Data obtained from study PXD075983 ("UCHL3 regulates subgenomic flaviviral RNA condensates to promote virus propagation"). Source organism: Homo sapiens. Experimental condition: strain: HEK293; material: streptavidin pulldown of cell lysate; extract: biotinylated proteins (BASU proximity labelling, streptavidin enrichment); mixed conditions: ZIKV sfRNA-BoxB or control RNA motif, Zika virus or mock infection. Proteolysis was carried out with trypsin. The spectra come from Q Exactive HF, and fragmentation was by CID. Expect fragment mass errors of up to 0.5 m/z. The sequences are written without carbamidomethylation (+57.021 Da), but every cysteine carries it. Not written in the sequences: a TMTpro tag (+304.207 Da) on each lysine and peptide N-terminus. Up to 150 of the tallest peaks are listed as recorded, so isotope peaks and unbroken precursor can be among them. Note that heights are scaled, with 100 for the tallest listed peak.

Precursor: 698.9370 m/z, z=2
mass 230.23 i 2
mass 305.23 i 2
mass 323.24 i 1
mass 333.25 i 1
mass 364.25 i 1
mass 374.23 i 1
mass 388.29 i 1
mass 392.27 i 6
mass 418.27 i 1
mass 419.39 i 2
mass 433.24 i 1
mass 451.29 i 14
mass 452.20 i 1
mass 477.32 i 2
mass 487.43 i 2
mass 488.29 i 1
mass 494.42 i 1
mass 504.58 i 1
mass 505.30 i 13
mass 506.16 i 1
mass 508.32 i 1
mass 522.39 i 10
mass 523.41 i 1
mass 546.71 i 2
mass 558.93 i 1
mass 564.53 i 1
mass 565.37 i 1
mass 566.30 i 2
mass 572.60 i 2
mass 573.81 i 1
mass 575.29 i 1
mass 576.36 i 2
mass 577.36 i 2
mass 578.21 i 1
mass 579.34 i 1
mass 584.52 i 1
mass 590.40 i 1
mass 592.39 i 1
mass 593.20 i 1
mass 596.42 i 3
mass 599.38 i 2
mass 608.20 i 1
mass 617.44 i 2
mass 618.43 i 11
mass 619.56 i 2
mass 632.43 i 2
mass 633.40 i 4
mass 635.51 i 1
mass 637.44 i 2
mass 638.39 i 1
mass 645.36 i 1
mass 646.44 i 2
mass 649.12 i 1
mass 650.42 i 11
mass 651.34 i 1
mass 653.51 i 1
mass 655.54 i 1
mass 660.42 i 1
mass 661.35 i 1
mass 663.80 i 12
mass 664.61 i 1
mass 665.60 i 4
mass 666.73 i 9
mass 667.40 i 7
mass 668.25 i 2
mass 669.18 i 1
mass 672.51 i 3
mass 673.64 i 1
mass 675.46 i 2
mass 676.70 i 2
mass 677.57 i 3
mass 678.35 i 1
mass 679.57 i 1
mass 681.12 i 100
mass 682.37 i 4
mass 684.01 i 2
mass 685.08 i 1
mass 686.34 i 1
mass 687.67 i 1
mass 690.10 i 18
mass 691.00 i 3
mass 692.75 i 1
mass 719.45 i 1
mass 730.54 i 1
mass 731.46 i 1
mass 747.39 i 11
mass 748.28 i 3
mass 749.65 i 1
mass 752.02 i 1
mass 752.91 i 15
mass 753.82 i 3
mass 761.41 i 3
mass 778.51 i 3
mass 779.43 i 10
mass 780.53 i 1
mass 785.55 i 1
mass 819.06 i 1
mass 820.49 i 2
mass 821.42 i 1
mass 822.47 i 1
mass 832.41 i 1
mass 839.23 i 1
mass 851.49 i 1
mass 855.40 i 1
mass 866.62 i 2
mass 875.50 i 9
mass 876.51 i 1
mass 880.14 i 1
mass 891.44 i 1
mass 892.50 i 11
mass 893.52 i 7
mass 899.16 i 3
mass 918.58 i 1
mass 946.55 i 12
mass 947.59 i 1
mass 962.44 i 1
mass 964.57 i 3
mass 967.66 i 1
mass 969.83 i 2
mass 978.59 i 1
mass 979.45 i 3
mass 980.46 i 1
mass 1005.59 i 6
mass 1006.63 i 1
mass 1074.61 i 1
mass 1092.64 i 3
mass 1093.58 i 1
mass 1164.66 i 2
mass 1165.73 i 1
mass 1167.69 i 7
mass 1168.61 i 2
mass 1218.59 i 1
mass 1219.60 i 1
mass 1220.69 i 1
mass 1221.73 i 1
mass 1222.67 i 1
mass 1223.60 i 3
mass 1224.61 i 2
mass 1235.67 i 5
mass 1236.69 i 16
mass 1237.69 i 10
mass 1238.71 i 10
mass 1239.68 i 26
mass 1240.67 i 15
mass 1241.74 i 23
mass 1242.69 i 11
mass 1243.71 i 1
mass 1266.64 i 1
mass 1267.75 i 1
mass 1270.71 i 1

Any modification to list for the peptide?
No modification to report.

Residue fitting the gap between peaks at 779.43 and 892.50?
The two peaks differ by 113.07; this matches leucine or isoleucine (L/I), residue mass 113.08.

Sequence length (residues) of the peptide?
Number of residues: 7.

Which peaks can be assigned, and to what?
b1 (392.27) | y1 (451.29) | y1 iso1 (452.20) | b2 (505.30) | b2 iso1 (506.16) | y2 (522.39) | y2 iso1 (523.41) | b3 (618.43) | b3 iso1 (619.56) | y3-H2O (632.43) | y3-NH3 (633.40) | y3 (650.42) | y3 iso1 (651.34) | precursor-H2O(2+) (690.10) | b4 (747.39) | b4 iso1 (748.28) | y4-H2O (761.41) | y4 (779.43) | y4 iso1 (780.53) | b5 (875.50) | b5 iso1 (876.51) | y5 (892.50) | y5 iso1 (893.52) | b6 (946.55) | b6 iso1 (947.59) | y6 (1005.59) | y6 iso1 (1006.63)

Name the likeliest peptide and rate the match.
SILEQAK - 99%

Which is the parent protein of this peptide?
Homeobox protein cut-like 1 (CUX1, P39880), residues 673 to 679 (shared; other genes: 1).

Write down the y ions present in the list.
y1, y2, y3, y4, y5 and y6.

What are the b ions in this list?
b1, b2, b3, b4, b5 and b6.

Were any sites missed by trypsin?
Missed cleavages: none.